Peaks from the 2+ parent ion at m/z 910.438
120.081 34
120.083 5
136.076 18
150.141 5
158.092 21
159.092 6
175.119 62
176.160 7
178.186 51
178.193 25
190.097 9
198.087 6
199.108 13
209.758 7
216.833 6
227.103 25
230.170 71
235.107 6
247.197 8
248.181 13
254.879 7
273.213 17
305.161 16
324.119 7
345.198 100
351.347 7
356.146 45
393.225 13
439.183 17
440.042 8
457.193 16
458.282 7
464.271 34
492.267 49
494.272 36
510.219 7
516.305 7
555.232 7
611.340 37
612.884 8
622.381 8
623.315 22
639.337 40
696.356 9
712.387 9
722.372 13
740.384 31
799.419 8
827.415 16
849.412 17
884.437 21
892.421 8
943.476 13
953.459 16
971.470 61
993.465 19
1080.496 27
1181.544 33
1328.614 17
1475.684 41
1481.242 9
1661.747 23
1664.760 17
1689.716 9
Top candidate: (tmt)-DFFTSGSPEETAFR
Confidence in the match: 99%
Next best: none found
PTMs: a TMT 6/10/11-plex tag on the N-terminus | Share of listed intensity explained: 73% | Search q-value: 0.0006 | Source protein: Dynamin-like GTPase OPA1, mitochondrial (OPA1, O60313) | Protein positions: 181-194 | Species: Homo sapiens | Precursor neutral mass: 1818.861 Da
Labelled peaks:
120.081 34 imm(F)
120.083 5 ?
136.076 18 ?
150.141 5 ?
158.092 21 y1-NH3
159.092 6 ?
175.119 62 y1
176.160 7 ?
178.186 51 ?
178.193 25 ?
190.097 9 ?
198.087 6 ?
199.108 13 internal PE-CO
209.758 7 ?
216.833 6 ?
227.103 25 internal PE
230.170 71 cleaved tag
235.107 6 ?
247.197 8 ?
248.181 13 ?
254.879 7 ?
273.213 17 ?
305.161 16 y2-NH3
324.119 7 ?
345.198 100 b1
351.347 7 ?
356.146 45 internal PEE
393.225 13 y3
439.183 17 ?
440.042 8 ?
457.193 16 internal PEET
458.282 7 ?
464.271 34 a2
492.267 49 b2
494.272 36 y4
510.219 7 ?
516.305 7 ?
555.232 7 ?
611.340 37 a3
612.884 8 ?
622.381 8 ?
623.315 22 y5
639.337 40 b3
696.356 9 ?
712.387 9 a4
722.372 13 b4-H2O
740.384 31 b4
799.419 8 a5
827.415 16 b5
849.412 17 y7
884.437 21 b6
892.421 8 ?
943.476 13 a7
953.459 16 b7-H2O
971.470 61 b7
993.465 19 y9
1080.496 27 y10
1181.544 33 y11
1328.614 17 y12
1475.684 41 y13
1481.242 9 ?
1661.747 23 ?
1664.760 17 ?
1689.716 9 ?

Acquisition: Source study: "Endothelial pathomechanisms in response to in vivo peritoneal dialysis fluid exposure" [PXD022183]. The sample was obtained from Homo sapiens. The proteins had been digested by trypsin. Fragmentation was carried out by HCD, with Q Exactive as the instrument.